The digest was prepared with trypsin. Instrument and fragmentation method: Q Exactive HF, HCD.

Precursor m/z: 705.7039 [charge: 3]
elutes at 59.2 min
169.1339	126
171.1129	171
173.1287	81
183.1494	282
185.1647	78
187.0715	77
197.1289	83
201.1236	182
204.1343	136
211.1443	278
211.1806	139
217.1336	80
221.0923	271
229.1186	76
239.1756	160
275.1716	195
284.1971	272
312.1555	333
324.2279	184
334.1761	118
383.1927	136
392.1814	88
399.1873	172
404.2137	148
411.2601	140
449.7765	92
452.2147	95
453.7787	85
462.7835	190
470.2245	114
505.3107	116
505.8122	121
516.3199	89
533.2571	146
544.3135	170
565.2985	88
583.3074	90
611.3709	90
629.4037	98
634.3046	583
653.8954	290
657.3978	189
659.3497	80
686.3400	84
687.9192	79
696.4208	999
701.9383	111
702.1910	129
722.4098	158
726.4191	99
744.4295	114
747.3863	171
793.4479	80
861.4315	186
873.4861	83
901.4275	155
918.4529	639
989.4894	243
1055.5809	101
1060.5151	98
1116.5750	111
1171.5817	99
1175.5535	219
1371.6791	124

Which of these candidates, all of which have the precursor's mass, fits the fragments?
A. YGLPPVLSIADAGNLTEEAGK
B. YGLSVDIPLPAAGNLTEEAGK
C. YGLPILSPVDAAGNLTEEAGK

Answer: C
Number of matched b and y ions: 12 for A, 13 for B and 18 for C.

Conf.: near certain, 99%
Peak assignments: y2 (204.1343), b2 (221.0923), y3 (275.1716), int(PVD) (312.1555), int(LPI) (324.2279), b3 (334.1761), int(PVDA) (383.1927), int(SPVD) (399.1873), y4 (404.2137), int(PILS) (411.2601), a5 (516.3199), y5 (533.2571), b5 (544.3135), a6 (629.4037), y6 (634.3046), b6 (657.3978), y14++ (686.3400), b7-H2O (726.4191), b7 (744.4295), y7 (747.3863), y8 (861.4315), y9-NH3 (901.4275), y9 (918.4529), y10 (989.4894), b10 (1055.5809), y12 (1175.5535), y14 (1371.6791)